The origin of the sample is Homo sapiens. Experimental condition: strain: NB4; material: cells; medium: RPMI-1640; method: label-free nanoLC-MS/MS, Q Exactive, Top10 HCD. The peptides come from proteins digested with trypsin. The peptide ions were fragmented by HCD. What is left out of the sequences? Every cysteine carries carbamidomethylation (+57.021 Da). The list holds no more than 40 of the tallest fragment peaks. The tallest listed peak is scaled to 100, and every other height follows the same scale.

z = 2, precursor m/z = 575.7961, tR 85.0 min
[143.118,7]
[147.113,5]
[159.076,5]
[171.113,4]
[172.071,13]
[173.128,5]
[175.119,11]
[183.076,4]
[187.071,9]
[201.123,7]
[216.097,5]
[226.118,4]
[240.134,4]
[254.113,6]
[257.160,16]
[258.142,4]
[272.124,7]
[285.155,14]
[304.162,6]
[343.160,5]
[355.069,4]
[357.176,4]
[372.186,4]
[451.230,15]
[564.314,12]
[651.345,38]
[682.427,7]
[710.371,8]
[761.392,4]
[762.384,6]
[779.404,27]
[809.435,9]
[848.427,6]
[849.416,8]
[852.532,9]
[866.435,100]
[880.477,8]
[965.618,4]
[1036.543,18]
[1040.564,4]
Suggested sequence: (carb)-AGLSQSLFER (confidence 99%)
PTMs: carbamylation on the N-terminus
Formula: C49H79N15O17
Theoretical neutral mass: 1149.5778 Da
Precursor error: -0.2 ppm
Explained intensity: 75%
Bond coverage: 9 of 9
From protein: Regulator of nonsense transcripts 1 (UPF1, Q92900)
Location: 689-698
Residues the ladder does not order: none
Peak labels: 143.118 internal GL-28, 171.113 internal GL, 172.071 b2, 173.128 internal LS-28, 175.119 y1, 201.123 internal LS, 216.097 internal SQ, 257.160 a3, 285.155 b3, 304.162 y2, 372.186 b4, 451.230 y3, 564.314 y4, 651.345 y5, 761.392 y6-18, 762.384 y6-17, 779.404 y6, 848.427 y7-18, 849.416 y7-17, 866.435 y7, 1036.543 y9